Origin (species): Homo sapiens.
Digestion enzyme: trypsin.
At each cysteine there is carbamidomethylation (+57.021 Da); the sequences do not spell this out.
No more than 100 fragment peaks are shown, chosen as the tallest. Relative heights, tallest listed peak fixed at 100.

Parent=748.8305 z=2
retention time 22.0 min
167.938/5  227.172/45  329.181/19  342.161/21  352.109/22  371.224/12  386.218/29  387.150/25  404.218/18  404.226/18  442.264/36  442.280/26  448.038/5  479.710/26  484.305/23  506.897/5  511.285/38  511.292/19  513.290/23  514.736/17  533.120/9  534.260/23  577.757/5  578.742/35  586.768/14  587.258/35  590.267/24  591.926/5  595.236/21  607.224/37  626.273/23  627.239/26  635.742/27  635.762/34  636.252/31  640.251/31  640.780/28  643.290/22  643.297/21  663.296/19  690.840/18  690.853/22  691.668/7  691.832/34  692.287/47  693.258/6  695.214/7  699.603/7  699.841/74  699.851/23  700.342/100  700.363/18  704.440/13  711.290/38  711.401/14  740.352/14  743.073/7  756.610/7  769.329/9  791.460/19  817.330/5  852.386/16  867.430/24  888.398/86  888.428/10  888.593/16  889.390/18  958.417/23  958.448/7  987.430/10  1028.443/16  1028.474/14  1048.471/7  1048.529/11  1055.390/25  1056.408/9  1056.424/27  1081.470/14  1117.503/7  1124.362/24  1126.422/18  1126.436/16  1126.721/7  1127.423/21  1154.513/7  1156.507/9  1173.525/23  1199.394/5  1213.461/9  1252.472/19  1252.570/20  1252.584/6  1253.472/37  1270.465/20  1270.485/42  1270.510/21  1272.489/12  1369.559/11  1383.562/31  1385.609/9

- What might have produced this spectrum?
  1. ILGSAS(+79.97)PEEEQEK (99%)

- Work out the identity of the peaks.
  parent-H3PO4++ 13C at 700.34 | y(7)+ at 888.40 | parent-H3PO4++ at 699.84 | y(12)++ at 692.29 | b(2)+ at 227.17 | y(11)+ at 1270.49 | b(6)-H3PO4+ at 511.29 | y(10)++ at 607.22 | y(11)-NH3+ at 1253.47 | b(5)+ at 442.26 | y(12)+ at 1383.56 | y(11)++ at 635.74 | y(11)-NH3++ at 627.24 | int EEQ at 387.15 | y(8)+ at 1055.39 | y(12)-H3PO4++ at 643.30 | b(12)-H3PO4+ at 1252.57 | y(11)-H2O+ at 1252.47 | int LGSA at 329.18 | y(3)+ at 404.22 | y(9)-H3PO4++ at 514.74 | y(9)-H3PO4+ at 1028.44 | y(9)+ at 1126.44 | y(11)-H3PO4++ at 586.77 | b(4)+ at 371.22 | y(10)+ at 1213.46

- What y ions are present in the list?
  y3, y7, y8, y9, y10, y11 and y12.

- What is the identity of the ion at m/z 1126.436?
  m/z 1126.436 is identified as y(9)+, representing the last 9 residues (ASPEEEQEK), charge 1+.

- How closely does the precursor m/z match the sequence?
  By calculation the m/z is 748.8294, which means an error of +1.4 ppm.

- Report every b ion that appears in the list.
  b2, b4 and b5.